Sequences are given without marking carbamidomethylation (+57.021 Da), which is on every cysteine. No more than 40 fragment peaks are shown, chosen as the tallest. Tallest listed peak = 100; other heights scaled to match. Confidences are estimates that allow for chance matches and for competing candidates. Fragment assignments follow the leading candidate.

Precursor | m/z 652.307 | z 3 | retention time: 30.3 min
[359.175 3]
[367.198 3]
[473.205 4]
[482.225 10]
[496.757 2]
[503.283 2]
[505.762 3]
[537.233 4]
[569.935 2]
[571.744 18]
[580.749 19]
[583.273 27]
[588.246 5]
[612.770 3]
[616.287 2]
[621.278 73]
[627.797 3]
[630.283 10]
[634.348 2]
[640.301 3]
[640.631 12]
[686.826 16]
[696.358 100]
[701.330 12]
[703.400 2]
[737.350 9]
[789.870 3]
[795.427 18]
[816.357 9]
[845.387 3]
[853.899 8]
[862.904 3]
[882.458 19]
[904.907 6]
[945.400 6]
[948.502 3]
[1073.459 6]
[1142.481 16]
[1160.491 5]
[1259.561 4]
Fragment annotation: [(359.175, "b3"), (367.198, "y3"), (482.225, "y4"), (496.757, "y9-H2O(2+)"), (505.762, "y9(2+)"), (583.273, "y5"), (588.246, "b5"), (627.797, "y11(2+)"), (696.358, "y6"), (701.330, "b6"), (789.870, "y14-H2O(2+)"), (795.427, "y7"), (816.357, "b7"), (853.899, "y15-H2O(2+)"), (862.904, "y15(2+)"), (882.458, "y8"), (945.400, "b8"), (1073.459, "b9"), (1142.481, "b10-H2O"), (1160.491, "b10"), (1259.561, "b11")]
Proposed peptide: MVQNDLDEQSVITDGYK [firm]
Elemental formula: C82H131N21O32S
Theoretical neutral mass: 1953.8990 Da
Source protein: Pyruvate carboxylase (pycA, A0A0H3JRU9)
Protein positions: 889-905
Species: Staphylococcus aureus
Neutral mass: 1953.899 Da
Specificity: one end was not made by the enzyme
Order taken from the database: M1-V2, N4-D5, G15-K17

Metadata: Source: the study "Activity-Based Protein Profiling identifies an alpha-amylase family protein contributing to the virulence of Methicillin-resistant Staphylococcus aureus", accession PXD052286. In terms of species, the sample is from Staphylococcus aureus. Peptides were produced with trypsin as the protease. Spectra were recorded on LTQ Orbitrap using CID fragmentation.